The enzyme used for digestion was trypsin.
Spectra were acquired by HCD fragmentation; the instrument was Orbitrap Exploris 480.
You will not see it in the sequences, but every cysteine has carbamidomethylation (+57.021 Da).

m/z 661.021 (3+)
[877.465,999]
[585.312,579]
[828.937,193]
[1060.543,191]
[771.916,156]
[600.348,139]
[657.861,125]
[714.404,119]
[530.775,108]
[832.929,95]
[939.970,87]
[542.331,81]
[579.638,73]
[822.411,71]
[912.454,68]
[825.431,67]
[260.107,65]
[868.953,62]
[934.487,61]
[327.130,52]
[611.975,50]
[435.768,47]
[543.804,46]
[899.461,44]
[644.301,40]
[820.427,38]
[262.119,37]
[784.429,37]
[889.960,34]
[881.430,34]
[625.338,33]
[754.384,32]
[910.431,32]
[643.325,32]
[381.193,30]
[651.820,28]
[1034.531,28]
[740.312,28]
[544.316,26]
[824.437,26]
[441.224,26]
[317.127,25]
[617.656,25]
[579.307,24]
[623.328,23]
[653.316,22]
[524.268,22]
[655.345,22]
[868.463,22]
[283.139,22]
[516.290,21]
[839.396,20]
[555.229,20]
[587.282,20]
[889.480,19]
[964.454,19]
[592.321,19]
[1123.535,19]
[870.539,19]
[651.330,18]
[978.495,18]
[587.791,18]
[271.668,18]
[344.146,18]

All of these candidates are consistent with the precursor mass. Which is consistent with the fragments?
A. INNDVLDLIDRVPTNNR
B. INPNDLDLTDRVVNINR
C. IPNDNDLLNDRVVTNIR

INPNDLDLTDRVVNINR, option B. Matched b and y ion counts: 3 for A, 10 for B and 5 for C.

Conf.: confident, 99%
Fragment annotation: int. PND = 327.13 | int. DLD = 344.15 | y7^2 = 435.77 | y4 = 516.29 | y9^2 = 543.80 | y15^3 = 585.31 | y10^2 = 600.35 | y16^3 = 623.33 | parent-NH3^3 = 655.35 | y11^2 = 657.86 | y12^2 = 714.40 | y13^2 = 771.92 | y14-NH3^2 = 820.43 | y14^2 = 828.94 | y15-H2O^2 = 868.46 | y15-NH3^2 = 868.95 | y15^2 = 877.47 | y16^2 = 934.49 | b9-H2O = 978.50